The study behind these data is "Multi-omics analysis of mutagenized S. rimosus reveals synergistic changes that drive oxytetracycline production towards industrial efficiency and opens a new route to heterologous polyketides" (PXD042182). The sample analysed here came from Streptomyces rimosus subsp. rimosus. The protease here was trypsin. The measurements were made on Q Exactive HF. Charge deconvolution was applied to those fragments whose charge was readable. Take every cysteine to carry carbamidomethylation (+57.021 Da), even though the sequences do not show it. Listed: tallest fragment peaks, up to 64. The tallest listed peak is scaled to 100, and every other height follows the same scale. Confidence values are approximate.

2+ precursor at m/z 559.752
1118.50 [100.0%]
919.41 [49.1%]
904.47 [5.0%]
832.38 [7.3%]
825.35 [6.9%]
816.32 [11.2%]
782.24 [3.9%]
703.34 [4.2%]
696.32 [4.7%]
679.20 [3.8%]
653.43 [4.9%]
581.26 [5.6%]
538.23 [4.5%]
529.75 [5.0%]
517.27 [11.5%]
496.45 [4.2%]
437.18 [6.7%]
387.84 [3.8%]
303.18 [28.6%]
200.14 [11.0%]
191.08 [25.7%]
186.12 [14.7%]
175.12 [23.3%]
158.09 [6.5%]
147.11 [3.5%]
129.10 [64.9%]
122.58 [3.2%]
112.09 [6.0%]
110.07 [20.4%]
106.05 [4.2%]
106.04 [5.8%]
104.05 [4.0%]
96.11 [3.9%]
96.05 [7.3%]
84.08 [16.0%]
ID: HREDYDGAR
Probability correct: 0.99
Modifications: none; Monoisotopic mass: 1117.4901 Da; Share of listed intensity explained: 24%; Backbone bonds with an ion: 5 of 8; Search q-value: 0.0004; Order taken from the database: H1-R2, E3-D4, Y5-D6
Fragment matches:
303.18 y3
175.12 y1
110.07 imm(H)
816.32 b6
825.35 y7
437.18 b7^2
158.09 y1-17
112.09 imm(R-17)
581.26 y5
538.23 b4